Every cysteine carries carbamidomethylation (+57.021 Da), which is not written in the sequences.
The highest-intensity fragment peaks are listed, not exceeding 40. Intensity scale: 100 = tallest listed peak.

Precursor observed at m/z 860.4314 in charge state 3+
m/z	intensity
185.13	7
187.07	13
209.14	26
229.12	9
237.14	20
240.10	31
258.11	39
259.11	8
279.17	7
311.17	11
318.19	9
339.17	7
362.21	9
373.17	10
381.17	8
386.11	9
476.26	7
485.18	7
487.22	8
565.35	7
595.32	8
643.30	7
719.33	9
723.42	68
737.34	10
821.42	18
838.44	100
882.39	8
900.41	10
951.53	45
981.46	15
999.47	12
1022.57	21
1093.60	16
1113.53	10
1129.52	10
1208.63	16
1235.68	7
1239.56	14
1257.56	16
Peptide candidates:
- EQVGWHYTNSGIDAALNGTYRVK (60%)
Observed mass: 2578.272 Da
Explained peaks:
185.13	7	unknown
187.07	13	unknown
209.14	26	unknown
229.12	9	unknown
237.14	20	unknown
240.10	31	b_2-18
258.11	39	b_2
259.11	8	unknown
279.17	7	unknown
311.17	11	unknown
318.19	9	unknown
339.17	7	b_3-18
362.21	9	y_6(2+)
373.17	10	SGID internal
381.17	8	GWH internal
386.11	9	unknown
476.26	7	unknown
485.18	7	unknown
487.22	8	unknown
565.35	7	y_4
595.32	8	y_11-18(2+)
643.30	7	unknown
719.33	9	b_6-18
723.42	68	y_6
737.34	10	b_6
821.42	18	unknown
838.44	100	unknown
882.39	8	b_7-18
900.41	10	b_7
951.53	45	unknown
981.46	15	unknown
999.47	12	unknown
1022.57	21	unknown
1093.60	16	unknown
1113.53	10	unknown
1129.52	10	unknown
1208.63	16	unknown
1235.68	7	unknown
1239.56	14	unknown
1257.56	16	unknown

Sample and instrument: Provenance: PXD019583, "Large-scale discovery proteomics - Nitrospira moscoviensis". The sample comes from Nitrospira moscoviensis. Sample conditions: strain: M-1; genome: NZ_CP011801.1; material: cells; medium: NOB mineral salts medium with nitrite; setting: membrane bioreactor, steady state; extract: membrane protein fraction (DDM solubilised). Peptides were produced with trypsin as the protease. What were the spectra measured on? Q Exactive.